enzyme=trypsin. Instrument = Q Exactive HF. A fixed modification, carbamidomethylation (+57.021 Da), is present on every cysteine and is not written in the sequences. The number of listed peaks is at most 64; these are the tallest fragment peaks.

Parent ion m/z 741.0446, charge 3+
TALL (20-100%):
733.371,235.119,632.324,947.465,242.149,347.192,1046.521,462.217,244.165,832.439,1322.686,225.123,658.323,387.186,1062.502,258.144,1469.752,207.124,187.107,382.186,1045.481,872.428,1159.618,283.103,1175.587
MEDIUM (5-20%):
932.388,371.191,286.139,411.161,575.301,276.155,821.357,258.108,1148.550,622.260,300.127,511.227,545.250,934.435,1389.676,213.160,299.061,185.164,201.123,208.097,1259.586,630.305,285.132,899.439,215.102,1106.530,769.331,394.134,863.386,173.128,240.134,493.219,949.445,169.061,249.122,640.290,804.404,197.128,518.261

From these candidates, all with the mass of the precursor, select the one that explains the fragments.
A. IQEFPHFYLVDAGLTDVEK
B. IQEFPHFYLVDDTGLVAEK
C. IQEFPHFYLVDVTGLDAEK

The answer is C. b and y ions matched to peaks: 14 for A, 15 for B and 18 for C.

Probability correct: 85%
Runners-up: LQEFPHFYLVDVTGLDAEK (15%)
Explained peaks (first sequence): VT-28 internal at 173.128 | LV-28 internal at 185.164 | VD-28 internal at 187.107 | VT internal at 201.123 | PH-28 internal at 207.124 | LV internal at 213.160 | VD internal at 215.102 | b(2)-17 at 225.123 | PH internal at 235.119 | b(2) at 242.149 | QE internal at 258.108 | y(2)-18 at 258.144 | y(2) at 276.155 | HF internal at 285.132 | GLD internal at 286.139 | y(3) at 347.192 | b(3) at 371.191 | FPH internal at 382.186 | TGLD internal at 387.186 | y(4) at 462.217 | EFPH internal at 511.227 | b(4) at 518.261 | PHFY internal at 545.250 | y(5) at 575.301 | y(6) at 632.324 | y(7) at 733.371 | y(8) at 832.439 | b(7) at 899.439 | y(9) at 947.465 | b(8)-17 at 1045.481 | b(8) at 1062.502 | y(11) at 1159.618 | b(9) at 1175.587 | y(12) at 1322.686 | b(11) at 1389.676 | y(13) at 1469.752